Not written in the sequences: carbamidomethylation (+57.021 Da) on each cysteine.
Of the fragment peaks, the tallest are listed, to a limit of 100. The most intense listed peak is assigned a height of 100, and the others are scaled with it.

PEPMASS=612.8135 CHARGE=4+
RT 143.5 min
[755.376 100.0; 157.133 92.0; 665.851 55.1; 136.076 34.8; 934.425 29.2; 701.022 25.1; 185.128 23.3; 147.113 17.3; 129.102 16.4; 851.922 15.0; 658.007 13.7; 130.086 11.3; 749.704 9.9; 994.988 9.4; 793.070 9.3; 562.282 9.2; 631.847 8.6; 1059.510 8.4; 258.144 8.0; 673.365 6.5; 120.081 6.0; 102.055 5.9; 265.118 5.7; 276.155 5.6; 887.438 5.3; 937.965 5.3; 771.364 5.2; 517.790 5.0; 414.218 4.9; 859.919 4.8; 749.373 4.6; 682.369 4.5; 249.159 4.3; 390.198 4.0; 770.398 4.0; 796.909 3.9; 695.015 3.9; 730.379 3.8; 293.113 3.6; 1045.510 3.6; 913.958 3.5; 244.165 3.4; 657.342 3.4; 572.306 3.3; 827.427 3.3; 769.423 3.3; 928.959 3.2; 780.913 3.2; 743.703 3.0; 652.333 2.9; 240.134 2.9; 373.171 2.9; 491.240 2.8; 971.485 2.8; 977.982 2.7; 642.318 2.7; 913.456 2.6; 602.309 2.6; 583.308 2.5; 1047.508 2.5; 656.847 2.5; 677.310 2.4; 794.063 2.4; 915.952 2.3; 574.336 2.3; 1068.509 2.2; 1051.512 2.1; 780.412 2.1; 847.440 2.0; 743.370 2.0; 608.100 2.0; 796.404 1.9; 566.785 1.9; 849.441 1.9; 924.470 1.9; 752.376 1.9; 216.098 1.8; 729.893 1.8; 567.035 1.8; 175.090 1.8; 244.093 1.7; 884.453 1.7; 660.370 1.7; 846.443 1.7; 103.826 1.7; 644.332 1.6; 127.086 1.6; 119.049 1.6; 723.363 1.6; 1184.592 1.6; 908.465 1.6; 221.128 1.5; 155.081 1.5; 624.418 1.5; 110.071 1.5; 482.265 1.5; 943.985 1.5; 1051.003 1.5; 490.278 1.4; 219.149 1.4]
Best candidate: ALYEQEIRDLRLAAEDATNEK (99%)
PTMs: none
Monoisotopic mass: 2447.2292 Da
Bond coverage: 12 of 20
Protein match: Neurofilament light polypeptide (NEFL, P07196)
Protein positions: 137-157
Precursor neutral mass: 2447.225 Da
Stretches of unproven order: Q5-E6, I7-R8, L10-E15, A17-T18
Annotated peaks: y(1) 147.113, y(2) 276.155, y(3) 390.198, y(5) 562.282, y(6) 677.310, y(12)++ 665.851, y(13)++ 723.363, y(15)+++ 572.306, y(17)+++ 658.007, y(18)+++ 701.022, y(19)+++ 755.376, y(19)++++ 566.785, y(20)+++ 793.070, b(2) 185.128, b(16)++ 943.985, y(1)-H2O 129.102, y(1)-NH3 130.086, y(2)-H2O 258.144, y(3)-NH3 373.171, y(12)-H2O++ 656.847, y(12)-NH3++ 657.342, y(15)-NH3++ 849.441, y(16)-NH3++ 913.958, a(2) 157.133, int(TN) 216.098, int(NE) 244.093, int(YE-CO) 265.118, int(YE) 293.113, imm. E 102.055, imm. Y 136.076, y(19)++++ isotope 567.035

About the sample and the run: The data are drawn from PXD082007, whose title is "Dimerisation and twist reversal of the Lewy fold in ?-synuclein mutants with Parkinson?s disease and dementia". This sample is of Homo sapiens origin. Sample details: material: brain; extract: sarkosyl-insoluble fraction; clinical group: Parkinson's disease; method: label-free LC-MS/MS, Q Exactive Plus. The sample was digested using trypsin. Tandem mass spectra were obtained by HCD.